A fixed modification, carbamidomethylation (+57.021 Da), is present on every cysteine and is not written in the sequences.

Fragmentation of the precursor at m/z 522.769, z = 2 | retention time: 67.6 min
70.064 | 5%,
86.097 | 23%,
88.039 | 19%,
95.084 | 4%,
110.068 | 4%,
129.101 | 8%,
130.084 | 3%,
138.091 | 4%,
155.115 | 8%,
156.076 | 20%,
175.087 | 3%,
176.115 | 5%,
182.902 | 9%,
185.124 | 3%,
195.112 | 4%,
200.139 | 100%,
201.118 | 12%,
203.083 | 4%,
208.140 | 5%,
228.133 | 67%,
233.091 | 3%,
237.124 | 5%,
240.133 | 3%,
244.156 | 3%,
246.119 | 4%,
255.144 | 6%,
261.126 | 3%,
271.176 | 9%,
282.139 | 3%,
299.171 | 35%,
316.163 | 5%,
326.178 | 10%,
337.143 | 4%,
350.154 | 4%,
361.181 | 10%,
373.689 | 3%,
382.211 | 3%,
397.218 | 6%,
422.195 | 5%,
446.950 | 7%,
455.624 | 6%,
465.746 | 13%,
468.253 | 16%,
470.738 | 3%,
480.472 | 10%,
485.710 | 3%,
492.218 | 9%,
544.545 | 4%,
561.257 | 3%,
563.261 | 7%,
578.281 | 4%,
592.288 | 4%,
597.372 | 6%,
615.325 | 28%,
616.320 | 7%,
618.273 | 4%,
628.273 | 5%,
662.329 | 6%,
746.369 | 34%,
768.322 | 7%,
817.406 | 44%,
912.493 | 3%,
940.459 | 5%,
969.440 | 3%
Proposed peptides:
- NLAMFAAAVH - 0.99
Modified residues: none | Species: Haloferax mediterranei | Precursor neutral mass: 1043.523 Da | Peptide ends: one end was not made by the enzyme
Annotated peaks:
- L/I immonium, 86.097
- y1, 156.076
- a2, 200.139
- internal AM, 203.083
- b2, 228.133
- y2, 255.144
- a3, 271.176
- b3-NH3, 282.139
- b3, 299.171
- y3, 326.178
- internal AMF, 350.154
- y7^2, 373.689
- y4, 397.218
- y9^2, 465.746
- y5, 468.253
- y6, 615.325
- y7, 746.369
- y8, 817.406

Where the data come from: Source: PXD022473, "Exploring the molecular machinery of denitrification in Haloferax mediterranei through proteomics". The sample derives from Haloferax mediterranei ATCC 33500. Enzymatic digestion was performed using trypsin. The method of fragmentation was CID.